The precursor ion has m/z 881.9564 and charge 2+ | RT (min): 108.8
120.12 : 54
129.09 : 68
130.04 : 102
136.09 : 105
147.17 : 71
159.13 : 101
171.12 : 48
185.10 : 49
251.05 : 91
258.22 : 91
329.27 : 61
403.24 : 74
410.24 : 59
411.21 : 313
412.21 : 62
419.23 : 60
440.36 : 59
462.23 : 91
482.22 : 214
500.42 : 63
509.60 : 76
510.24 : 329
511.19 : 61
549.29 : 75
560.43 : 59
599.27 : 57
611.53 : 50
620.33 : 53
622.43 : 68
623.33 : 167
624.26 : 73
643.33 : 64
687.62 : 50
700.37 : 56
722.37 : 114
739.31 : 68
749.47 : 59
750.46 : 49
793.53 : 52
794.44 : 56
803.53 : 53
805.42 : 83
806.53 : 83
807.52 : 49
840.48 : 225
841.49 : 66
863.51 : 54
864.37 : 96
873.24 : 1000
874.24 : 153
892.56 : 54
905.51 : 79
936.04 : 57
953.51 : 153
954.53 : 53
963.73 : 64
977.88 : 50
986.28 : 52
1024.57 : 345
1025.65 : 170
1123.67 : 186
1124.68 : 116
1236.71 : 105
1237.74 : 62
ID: QPSDVLVALGYASWEK, confident, 99%
Mods: none | Chemical formula: C81H123N19O25 | Precursor error: +2.5 ppm | Bonds covered: 9 of 15 | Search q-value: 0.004 | Residues whose order the peaks leave open: Q1-V5, G10-Y11, W14-E15
Fragment annotation:
129.09 → y(1)-H2O
130.04 → y(1)-NH3
136.09 → imm. Y
147.17 → y(1)
159.13 → imm. W
258.22 → y(2)-H2O
410.24 → b(4)-H2O
411.21 → b(4)-NH3
412.21 → b(4)-NH3 iso1
462.23 → y(3)
510.24 → b(5)-NH3
511.19 → b(5)-NH3 iso1
549.29 → y(4)
620.33 → y(5)
622.43 → b(6)-H2O
623.33 → b(6)-NH3
624.26 → b(6)-NH3 iso1
722.37 → b(7)-NH3
739.31 → b(7)
793.53 → b(8)-NH3
840.48 → y(7)
841.49 → y(7) iso1
873.24 → p-H2O²⁺
905.51 → b(9)-H2O
953.51 → y(8)
954.53 → y(8) iso1
1024.57 → y(9)
1025.65 → y(9) iso1
1123.67 → y(10)
1124.68 → y(10) iso1
1236.71 → y(11)
1237.74 → y(11) iso1

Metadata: The peptides come from proteins digested with trypsin. MS/MS on Orbitrap Fusion, fragmentation by HCD. Fragments were measured at unit resolution, so match them within 0.5 m/z.